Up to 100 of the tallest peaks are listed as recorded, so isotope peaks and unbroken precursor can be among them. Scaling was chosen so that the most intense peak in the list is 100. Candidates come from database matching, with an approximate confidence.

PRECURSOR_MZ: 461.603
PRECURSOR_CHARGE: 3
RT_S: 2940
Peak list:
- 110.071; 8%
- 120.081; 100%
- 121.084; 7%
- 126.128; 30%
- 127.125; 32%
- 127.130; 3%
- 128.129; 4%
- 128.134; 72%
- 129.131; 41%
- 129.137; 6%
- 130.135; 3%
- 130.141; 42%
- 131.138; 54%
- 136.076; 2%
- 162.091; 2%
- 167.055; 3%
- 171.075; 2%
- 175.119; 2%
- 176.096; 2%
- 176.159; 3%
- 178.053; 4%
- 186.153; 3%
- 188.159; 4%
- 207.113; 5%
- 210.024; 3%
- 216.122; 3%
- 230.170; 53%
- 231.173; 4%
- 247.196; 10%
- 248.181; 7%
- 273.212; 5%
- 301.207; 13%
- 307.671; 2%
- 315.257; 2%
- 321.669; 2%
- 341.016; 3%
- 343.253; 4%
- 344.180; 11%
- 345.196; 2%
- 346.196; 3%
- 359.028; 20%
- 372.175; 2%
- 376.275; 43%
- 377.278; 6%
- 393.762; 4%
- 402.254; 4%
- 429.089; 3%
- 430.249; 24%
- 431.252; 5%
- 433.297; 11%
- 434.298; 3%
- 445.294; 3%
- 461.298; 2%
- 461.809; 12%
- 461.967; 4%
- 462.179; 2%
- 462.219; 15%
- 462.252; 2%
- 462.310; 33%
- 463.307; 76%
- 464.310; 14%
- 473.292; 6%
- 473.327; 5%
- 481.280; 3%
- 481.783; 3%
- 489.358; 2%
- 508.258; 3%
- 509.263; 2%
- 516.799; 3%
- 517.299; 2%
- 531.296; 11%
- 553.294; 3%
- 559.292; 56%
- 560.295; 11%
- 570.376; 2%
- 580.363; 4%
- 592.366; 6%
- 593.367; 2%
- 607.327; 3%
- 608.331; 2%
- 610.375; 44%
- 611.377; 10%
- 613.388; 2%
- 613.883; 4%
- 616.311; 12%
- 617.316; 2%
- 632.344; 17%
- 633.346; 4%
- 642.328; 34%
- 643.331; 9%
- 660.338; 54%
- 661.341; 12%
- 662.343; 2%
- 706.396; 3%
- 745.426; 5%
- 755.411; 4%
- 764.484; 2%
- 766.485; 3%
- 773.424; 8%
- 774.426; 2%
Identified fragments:
- 120.08: Imm-F
- 121.08: Imm-F M+1
- 126.13: reporter
- 127.13: reporter
- 127.13: reporter
- 128.13: reporter
- 128.13: reporter
- 129.13: reporter
- 129.14: reporter
- 130.14: reporter
- 130.14: reporter
- 131.14: reporter
- 230.17: intact tag
- 231.17: intact tag M+1
- 273.21: a1
- 301.21: b1
- 344.18: internal ETI
- 376.28: y1
- 377.28: y1 M+1
- 402.25: a2
- 430.25: b2
- 431.25: b2 M+1
- 445.29: y2-H2O
- 463.31: y2
- 464.31: y2 M+1
- 531.30: a3
- 559.29: b3
- 560.30: b3 M+1
- 592.37: y3-H2O
- 593.37: y3-H2O M+1
- 610.38: y3
- 611.38: y3 M+1
- 632.34: a4
- 633.35: a4 M+1
- 642.33: b4-H2O
- 643.33: b4-H2O M+1
- 660.34: b4
- 661.34: b4 M+1
- 662.34: b4 M+2
- 745.43: a5
- 755.41: b5-H2O
- 773.42: b5
- 774.43: b5 M+1
Peptide: [TMT6plex]-AEETIFSK[TMT6plex] (prob. 99%)
PTMs: a TMT 6/10/11-plex tag on the N-terminus and a TMT 6/10/11-plex tag on K8
Molecular formula: C57[13C]8H105N11[15N]2O19
Calculated monoisotopic mass: 1381.7859 Da
Explained intensity: 78%
Cleavages seen: 7 of 7
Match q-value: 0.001
Precursor neutral mass: 1381.787 Da
Residues the ladder does not order: none

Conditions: Cleavage enzyme: trypsin.